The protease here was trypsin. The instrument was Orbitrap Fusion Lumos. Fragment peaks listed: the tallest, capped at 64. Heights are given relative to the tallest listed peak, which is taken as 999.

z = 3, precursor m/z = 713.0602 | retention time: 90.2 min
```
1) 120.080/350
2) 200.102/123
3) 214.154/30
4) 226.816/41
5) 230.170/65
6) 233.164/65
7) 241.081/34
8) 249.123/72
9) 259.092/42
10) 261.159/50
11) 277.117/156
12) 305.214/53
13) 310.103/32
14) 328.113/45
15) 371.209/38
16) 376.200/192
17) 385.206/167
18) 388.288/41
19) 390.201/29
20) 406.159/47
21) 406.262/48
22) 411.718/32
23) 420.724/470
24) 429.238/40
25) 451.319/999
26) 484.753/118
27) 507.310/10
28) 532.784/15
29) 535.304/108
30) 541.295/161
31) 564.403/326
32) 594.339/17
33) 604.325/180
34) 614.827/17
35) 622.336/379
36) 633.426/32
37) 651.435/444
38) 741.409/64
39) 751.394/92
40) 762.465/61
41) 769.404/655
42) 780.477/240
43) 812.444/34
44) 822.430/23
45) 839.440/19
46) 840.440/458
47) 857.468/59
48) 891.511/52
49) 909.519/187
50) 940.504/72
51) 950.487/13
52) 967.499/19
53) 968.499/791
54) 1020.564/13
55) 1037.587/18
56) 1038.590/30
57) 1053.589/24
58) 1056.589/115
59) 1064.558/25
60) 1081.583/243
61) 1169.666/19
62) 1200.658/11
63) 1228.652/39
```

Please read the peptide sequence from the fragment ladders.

Precursor m/z = 713.0602, charge = 3+, neutral mass = 2136.159 Da.

The y ladder begins at 19.018 (water plus a proton) and is read from the C-terminus:
y1 451.319: +432.301 = K(+304.21)
y2 564.403: +113.084 = L/I
y3 651.435: +87.032 = S
y4 780.477: +129.042 = E
y5 909.519: +129.042 = E
y6 1056.589: +147.070 = F
y7 1169.666: +113.077 = L/I
Last y ion to whole peptide (MH+): 967.50 = an unread stretch

b series (read from the N-terminus; start 1.007, a proton):
b1 406.262: +405.255 = T with the terminal +304.21
b2 535.304: +129.042 = E
b3 622.336: +87.032 = S
b4 769.404: +147.068 = F
b5 840.440: +71.036 = A
b6 968.499: +128.059 = Q
b7 1081.583: +113.084 = L/I
b8 1228.652: +147.069 = F

The peptide in the match is (+304.21)-TESFAQLFEESLK(+304.21), at 2136.160 Da by calculation. The mass differences alone cannot distinguish L from I.

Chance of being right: 0.99
Marked peaks:
m/z 120.080: F immonium
m/z 200.102: AQ internal
m/z 233.164: LF-CO internal
m/z 241.081: EE-H2O internal
m/z 249.123: FE-CO internal
m/z 259.092: EE internal
m/z 261.159: LF internal
m/z 277.117: FE internal
m/z 305.214: intact tag
m/z 390.201: LFE internal
m/z 406.159: FEE internal
m/z 406.262: b1
m/z 451.319: y1
m/z 507.310: a2
m/z 535.304: b2
m/z 564.403: y2
m/z 594.339: a3
m/z 604.325: b3-H2O
m/z 622.336: b3
m/z 633.426: y3-H2O
m/z 651.435: y3
m/z 741.409: a4
m/z 751.394: b4-H2O
m/z 762.465: y4-H2O
m/z 769.404: b4
m/z 780.477: y4
m/z 812.444: a5
m/z 822.430: b5-H2O
m/z 840.440: b5
m/z 891.511: y5-H2O
m/z 909.519: y5
m/z 940.504: a6
m/z 950.487: b6-H2O
m/z 968.499: b6
m/z 1053.589: a7
m/z 1056.589: y6
m/z 1064.558: b7-NH3
m/z 1081.583: b7
m/z 1169.666: y7
m/z 1200.658: a8
m/z 1228.652: b8